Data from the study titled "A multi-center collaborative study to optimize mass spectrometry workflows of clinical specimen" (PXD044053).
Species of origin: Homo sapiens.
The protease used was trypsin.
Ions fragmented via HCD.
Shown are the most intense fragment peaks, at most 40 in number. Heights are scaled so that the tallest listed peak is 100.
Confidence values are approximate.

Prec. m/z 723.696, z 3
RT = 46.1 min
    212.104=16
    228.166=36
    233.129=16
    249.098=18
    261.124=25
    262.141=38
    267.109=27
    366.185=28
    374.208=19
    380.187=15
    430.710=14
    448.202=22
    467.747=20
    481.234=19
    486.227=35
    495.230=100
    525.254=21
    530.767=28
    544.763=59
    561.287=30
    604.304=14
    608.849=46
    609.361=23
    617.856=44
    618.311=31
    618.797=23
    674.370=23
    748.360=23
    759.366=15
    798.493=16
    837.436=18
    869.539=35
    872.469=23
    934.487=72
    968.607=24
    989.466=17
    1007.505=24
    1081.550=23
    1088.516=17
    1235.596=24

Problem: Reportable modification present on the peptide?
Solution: No, there is none to report.

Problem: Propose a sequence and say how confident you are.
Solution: SGSHRPHTEVFPYILADDK
Probability correct: 99%

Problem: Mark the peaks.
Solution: b9++ at 495.230, y8 at 934.487, b10++ at 544.763, y2 at 262.141, b9-H2O++ at 486.227, b11++ at 618.311, y5 at 561.287, PY internal at 261.124, b11 at 1235.596, y6 at 674.370, y9 at 1081.550, b13++ at 748.360, y4 at 448.202, b5 at 525.254, y8++ at 467.747, PYI internal at 374.208, y7 at 837.436, b10 at 1088.516, b9 at 989.466, PY-CO internal at 233.129, b7 at 759.366, b7++ at 380.187, b6-H2O at 604.304, b8++ at 430.710

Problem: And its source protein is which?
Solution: Protein kinase C-binding protein NELL2 (NELL2, Q99435), residues 131 to 149.

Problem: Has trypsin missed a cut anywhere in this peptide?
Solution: No missed sites.

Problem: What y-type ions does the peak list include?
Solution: y2, y4, y5, y6, y7, y8 and y9.

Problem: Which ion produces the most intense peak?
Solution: Ion b9++ is the peak at m/z 495.230: the first 9 residues (SGSHRPHTE), charge 2+.